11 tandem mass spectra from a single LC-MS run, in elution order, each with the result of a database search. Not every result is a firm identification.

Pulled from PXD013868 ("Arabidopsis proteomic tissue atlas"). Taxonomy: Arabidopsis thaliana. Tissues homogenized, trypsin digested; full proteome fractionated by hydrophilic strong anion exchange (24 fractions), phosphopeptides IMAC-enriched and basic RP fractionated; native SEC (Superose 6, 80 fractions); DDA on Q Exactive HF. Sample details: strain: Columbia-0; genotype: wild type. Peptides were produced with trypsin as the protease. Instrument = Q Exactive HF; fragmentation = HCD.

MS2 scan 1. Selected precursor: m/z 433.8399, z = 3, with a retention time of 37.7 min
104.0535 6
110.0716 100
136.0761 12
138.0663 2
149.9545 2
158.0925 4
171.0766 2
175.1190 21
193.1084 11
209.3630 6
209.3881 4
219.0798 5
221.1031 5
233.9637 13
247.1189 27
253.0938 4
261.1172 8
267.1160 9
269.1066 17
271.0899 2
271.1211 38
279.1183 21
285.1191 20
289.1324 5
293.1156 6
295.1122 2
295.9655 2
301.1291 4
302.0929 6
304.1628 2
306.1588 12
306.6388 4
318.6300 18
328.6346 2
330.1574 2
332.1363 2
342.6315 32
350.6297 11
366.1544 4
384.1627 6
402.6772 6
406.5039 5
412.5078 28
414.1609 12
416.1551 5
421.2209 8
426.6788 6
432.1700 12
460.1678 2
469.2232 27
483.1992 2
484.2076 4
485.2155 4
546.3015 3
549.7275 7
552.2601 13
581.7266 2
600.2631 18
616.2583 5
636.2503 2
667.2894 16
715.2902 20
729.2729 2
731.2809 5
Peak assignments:
* 175.1190 = y1 +R
* 306.1588 = y2 +M
* 469.2232 = y3 +Y
* 616.2583 = y4 +M[Oxidation]
* 731.2809 = y5 +D
* 581.7266 = y8++ +MYH
* 269.1066 = b2 +HM
* 432.1700 = b3 +Y
* 285.1191 = b4++ +H
* 342.6315 = b5++ +D
* 158.0925 = y1-NH3
* 289.1324 = y2-NH3
* 552.2601 = y4-CH4SO
* 667.2894 = y5-CH4SO
* 549.7275 = y8-CH4SO++
* 414.1609 = b3-H2O
* 412.5078 = precursor-CH4SO+++
* 253.0938 = int HD
* 267.1160 = int MY-CO
* 295.1122 = int MY
* 301.1291 = int YH
* 416.1551 = int YHD
* 104.0535 = imm(M)
* 110.0716 = imm(H)
* 136.0761 = imm(Y)
Putative peptide: HMYHDM[Oxidation]YMR
Chance of being right: 95%
Modified residues: oxidation on M6
Elemental formula: C55H78N16O15S3
Error: -1.2 ppm
Explained intensity: 57%
Neutral mass: 1298.498 Da

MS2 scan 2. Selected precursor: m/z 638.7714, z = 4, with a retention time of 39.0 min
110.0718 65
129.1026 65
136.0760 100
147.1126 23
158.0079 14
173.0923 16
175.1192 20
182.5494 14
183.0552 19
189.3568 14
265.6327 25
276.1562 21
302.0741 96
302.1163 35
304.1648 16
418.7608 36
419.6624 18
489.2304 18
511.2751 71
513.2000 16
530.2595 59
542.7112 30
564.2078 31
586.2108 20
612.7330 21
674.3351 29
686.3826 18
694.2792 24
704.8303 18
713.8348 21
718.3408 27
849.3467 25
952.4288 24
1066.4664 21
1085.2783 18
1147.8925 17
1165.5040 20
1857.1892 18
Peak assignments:
* 175.1192 = y1 +R
* 511.2751 = y4 +HQA
* 674.3351 = y5 +Y
* 952.4288 = y7 +DY
* 1066.4664 = y8 +N
* 419.6624 = b7++
* 564.2078 = b10++ +SSD
* 612.7330 = b11++ +P
* 694.2792 = b12++ +Y
* 704.8303 = y11-NH3++
* 849.3467 = b15-H2O++
* 110.0718 = imm(H)
* 136.0760 = imm(Y)
Putative peptide: M[Oxidation]QHSNSHSSDPYVNDYYHQAR
Chance of being right: 90%
Modified residues: oxidation on M1
Elemental formula: C107H150N34O38S
Error: -0.2 ppm
Explained intensity: 41%
Neutral mass: 2551.056 Da

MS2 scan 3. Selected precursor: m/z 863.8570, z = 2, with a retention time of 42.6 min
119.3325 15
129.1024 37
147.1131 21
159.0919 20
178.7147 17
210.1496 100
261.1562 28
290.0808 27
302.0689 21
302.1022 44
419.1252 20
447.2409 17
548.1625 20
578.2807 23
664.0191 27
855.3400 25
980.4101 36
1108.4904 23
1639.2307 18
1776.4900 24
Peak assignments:
* 147.1131 = y1 +K
* 261.1562 = y2 +N
* 447.2409 = y3 +W
* 578.2807 = y4 +M
* 980.4101 = y8
* 1108.4904 = y9 +K
* 290.0808 = b2 +C[Carbamidomethyl]E
* 419.1252 = b3 +E
* 548.1625 = b4 +E
* 129.1024 = y1-H2O
* 855.3400 = precursor-NH3++
* 159.0919 = imm(W)
Putative peptide: C[Carbamidomethyl]EEEAKADSEMWNK
Chance of being right: 99%
Modified residues: carbamidomethylation on C1
Elemental formula: C70H107N19O28S2
Error: +1.2 ppm
Explained intensity: 53%
Neutral mass: 1725.699 Da

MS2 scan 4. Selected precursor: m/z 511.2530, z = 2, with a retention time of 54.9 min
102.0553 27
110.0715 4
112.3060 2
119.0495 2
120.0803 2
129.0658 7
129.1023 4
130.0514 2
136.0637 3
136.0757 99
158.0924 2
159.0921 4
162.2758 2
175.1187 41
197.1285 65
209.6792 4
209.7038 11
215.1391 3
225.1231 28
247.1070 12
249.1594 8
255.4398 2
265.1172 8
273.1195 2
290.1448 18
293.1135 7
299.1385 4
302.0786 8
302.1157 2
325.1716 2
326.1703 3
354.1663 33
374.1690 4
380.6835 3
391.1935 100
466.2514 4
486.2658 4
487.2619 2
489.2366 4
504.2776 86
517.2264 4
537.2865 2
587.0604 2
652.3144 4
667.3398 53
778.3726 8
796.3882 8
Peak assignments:
* 175.1187 = y1 +R
* 290.1448 = y2 +D
* 391.1935 = y3 +T
* 504.2776 = y4 +L
* 667.3398 = y5 +Y
* 158.0924 = y1-NH3
* 273.1195 = y2-NH3
* 374.1690 = y3-NH3
* 486.2658 = y4-H2O
* 325.1716 = y5-H2O++
* 778.3726 = y6-NH3
* 102.0553 = a1
* 197.1285 = int LT-H2O
* 215.1391 = int LT
* 136.0757 = imm(Y)
Putative peptide: EPQYLTDR
Chance of being right: 90%
Modified residues: none
Elemental formula: C44H68N12O16
Error: +3.7 ppm
Explained intensity: 72%
Neutral mass: 1020.491 Da

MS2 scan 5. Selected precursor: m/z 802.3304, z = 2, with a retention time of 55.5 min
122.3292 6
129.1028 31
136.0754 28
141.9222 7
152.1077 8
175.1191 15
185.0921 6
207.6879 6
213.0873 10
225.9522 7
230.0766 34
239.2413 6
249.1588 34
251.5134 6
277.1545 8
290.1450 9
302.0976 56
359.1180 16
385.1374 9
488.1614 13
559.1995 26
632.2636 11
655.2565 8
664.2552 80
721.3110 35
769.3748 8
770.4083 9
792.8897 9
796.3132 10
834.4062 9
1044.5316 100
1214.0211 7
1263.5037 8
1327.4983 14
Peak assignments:
* 175.1191 = y1 +R
* 290.1450 = y2 +D
* 796.3132 = y6
* 1327.4983 = y11
* 664.2552 = y11++
* 277.1545 = b2 +LY
* 1263.5037 = y11-CH4SO
* 655.2565 = y11-H2O++
* 249.1588 = a2
* 385.1374 = int PDGD
* 136.0754 = imm(Y)
Putative peptide: LYPDGDFQM[Oxidation]AC[Carbamidomethyl]DR
Chance of being right: 90%
Modified residues: oxidation on M9 and carbamidomethylation on C11
Elemental formula: C67H98N18O24S2
Error: +1.2 ppm
Explained intensity: 34%
Neutral mass: 1602.646 Da
Probably mixed in: NDEEAPLISASGEDR/2 at m/z 801.87, with b2 230.0766, b3 359.1180, b4 488.1614, b5 559.1995, y7 721.3110, y10 1044.5316

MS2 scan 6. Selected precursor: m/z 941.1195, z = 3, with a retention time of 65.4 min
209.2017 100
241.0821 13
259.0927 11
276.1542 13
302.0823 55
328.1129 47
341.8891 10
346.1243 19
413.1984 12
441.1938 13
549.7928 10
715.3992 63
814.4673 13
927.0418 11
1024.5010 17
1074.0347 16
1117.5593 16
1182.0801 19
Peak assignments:
* 276.1542 = y2 +EK
* 715.3992 = y6
* 814.4673 = y7 +V
* 1024.5010 = y18++
* 1074.0347 = y19++ +V
* 1117.5593 = y20++ +S
* 1182.0801 = y21++ +E
* 259.0927 = b2 +EE
* 346.1243 = b3 +S
* 241.0821 = b2-H2O
* 328.1129 = b3-H2O
* 441.1938 = b4-H2O
Putative peptide: EESIESVTNSTSKEEDEIVPVKDEK
Chance of being right: 90%
Modified residues: none
Elemental formula: C117H193N29O51
Error: -1.2 ppm
Explained intensity: 57%
Neutral mass: 2820.337 Da

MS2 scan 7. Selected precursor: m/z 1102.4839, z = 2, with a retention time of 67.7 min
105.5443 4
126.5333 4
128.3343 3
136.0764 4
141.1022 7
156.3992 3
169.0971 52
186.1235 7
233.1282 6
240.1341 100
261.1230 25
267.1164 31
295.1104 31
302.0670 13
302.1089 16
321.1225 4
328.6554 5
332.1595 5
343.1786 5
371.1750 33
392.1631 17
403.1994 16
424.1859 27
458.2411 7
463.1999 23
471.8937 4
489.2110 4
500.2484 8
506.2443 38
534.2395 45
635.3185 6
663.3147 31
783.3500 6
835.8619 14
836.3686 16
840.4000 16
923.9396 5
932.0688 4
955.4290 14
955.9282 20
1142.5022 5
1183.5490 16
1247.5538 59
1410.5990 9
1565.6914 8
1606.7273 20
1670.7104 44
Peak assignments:
* 840.4000 = y8
* 1247.5538 = y11 +PM[Oxidation]Y
* 1410.5990 = y12 +Y
* 1670.7104 = y14 +PY
* 835.8619 = y14++
* 955.4290 = y17++ +PAA
* 295.1104 = b2 +MY
* 392.1631 = b3 +P
* 463.1999 = b4 +A
* 534.2395 = b5 +A
* 1183.5490 = y11-CH4SO
* 1606.7273 = y14-CH4SO
* 267.1164 = a2
* 506.2443 = a5
* 240.1341 = int PAA
* 332.1595 = int YPA
* 403.1994 = int YPAA
* 424.1859 = int PYY
* 500.2484 = int PAAPY
* 663.3147 = int PAAPYY
* 136.0764 = imm(Y)
* 836.3686 = y14++ isotope
* 955.9282 = y17++ isotope
Putative peptide: MYPAAPYYPM[Oxidation]YGGHQQQVS
Chance of being right: 90%
Modified residues: oxidation on M10
Elemental formula: C100H138N24O29S2
Error: +1.3 ppm
Explained intensity: 72%
Neutral mass: 2202.953 Da

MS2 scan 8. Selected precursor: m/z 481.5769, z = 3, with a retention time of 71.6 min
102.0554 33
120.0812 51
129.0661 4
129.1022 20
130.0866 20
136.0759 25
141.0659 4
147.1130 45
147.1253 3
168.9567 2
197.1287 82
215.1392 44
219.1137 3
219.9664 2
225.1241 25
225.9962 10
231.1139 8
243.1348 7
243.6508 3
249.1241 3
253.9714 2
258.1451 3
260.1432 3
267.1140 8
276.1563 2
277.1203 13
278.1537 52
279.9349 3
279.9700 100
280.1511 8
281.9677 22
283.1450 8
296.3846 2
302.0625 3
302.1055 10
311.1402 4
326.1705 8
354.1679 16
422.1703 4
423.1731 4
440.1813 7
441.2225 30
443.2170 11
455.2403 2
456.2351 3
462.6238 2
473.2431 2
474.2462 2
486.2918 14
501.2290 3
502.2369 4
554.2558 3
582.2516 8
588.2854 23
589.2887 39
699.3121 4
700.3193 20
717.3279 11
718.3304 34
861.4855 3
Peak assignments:
* 147.1130 = y1 +K
* 276.1563 = y2 +E
* 486.2918 = y4 +PI
* 243.6508 = y4++
* 861.4855 = y7 +LFD
* 582.2516 = b5
* 129.1022 = y1-H2O
* 130.0866 = y1-NH3
* 258.1451 = y2-H2O
* 554.2558 = a5
* 102.0554 = imm(E)
* 120.0812 = imm(F)
Putative peptide: TDEHVLFDPIEK
Chance of being right: 90%
Modified residues: none
Elemental formula: C65H99N15O22
Error: -0.0 ppm
Explained intensity: 23%
Neutral mass: 1441.709 Da

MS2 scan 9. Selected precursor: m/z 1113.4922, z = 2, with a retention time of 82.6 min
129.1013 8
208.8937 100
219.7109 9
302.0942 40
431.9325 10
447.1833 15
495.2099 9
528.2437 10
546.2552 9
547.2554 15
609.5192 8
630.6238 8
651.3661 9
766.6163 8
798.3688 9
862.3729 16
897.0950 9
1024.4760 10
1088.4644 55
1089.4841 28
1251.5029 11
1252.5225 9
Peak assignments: none
Putative peptide: no peptide assigned
Neutral mass: 2224.970 Da

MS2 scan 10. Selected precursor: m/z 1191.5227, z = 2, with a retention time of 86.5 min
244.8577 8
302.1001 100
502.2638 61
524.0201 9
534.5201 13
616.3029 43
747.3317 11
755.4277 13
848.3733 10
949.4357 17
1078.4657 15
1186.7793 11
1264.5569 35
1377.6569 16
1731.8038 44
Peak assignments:
* 502.2638 = y4
* 616.3029 = y5 +N
* 747.3317 = y6 +M
* 949.4357 = y8 +TT
* 1078.4657 = y9 +E
* 1264.5569 = y10 +W
* 1377.6569 = y11 +L
* 1731.8038 = y14 +PEQ
Putative peptide: GLGEM[Oxidation]M[Oxidation]PEQLWETTMNPETR
Chance of being right: 90%
Modified residues: oxidation on M5 and oxidation on M6
Elemental formula: C99H156N26O36S3
Error: -1.2 ppm
Explained intensity: 60%
Neutral mass: 2381.031 Da

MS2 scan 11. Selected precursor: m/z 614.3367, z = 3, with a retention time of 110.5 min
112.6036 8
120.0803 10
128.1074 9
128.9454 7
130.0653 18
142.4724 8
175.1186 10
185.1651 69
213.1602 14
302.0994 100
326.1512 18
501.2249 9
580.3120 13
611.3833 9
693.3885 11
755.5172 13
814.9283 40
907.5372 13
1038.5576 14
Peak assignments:
* 175.1186 = y1 +R
* 580.3120 = y4 +EYL
* 693.3885 = y5 +L
* 907.5372 = y7 +TL
* 1038.5576 = y8 +M
* 814.9283 = y14++
* 213.1602 = b2 +VL
* 185.1651 = a2
Putative peptide: VLPDGLAHMTLLEYLR
Chance of being right: 90%
Modified residues: none
Elemental formula: C84H137N21O23S
Error: -1.9 ppm
Explained intensity: 47%
Neutral mass: 1839.988 Da